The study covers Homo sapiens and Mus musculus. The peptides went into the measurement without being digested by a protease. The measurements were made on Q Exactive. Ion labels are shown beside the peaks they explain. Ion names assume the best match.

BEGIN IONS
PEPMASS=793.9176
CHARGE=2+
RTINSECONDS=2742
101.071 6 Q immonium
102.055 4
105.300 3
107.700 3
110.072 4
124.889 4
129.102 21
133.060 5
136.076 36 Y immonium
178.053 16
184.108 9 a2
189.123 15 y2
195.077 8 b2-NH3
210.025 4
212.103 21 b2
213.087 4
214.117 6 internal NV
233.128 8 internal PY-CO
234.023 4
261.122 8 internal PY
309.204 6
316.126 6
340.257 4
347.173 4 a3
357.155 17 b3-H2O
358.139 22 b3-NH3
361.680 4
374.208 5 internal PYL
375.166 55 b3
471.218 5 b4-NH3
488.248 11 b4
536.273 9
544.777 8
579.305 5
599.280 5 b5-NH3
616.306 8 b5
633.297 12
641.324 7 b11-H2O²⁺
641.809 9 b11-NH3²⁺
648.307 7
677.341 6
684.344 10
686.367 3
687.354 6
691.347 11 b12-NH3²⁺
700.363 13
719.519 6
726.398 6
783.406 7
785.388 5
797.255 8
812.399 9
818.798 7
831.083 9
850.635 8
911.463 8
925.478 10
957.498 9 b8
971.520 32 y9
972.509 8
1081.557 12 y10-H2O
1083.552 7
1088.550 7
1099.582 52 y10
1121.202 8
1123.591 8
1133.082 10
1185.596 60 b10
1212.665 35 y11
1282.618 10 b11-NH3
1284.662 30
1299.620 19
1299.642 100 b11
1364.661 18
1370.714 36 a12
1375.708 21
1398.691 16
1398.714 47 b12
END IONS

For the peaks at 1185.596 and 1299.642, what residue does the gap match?
The step is 114.046; asparagine (N) has residue mass 114.043 and matches it.

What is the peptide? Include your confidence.
NPYLQGQRLDNVVA
ID confidence: 99%
Lower-ranked matches: nothing close

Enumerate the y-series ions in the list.
y2, y9, y10 and y11.

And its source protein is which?
Neuroendocrine protein 7B2 (SCG5, P05408, Homo sapiens), residues 184 to 197.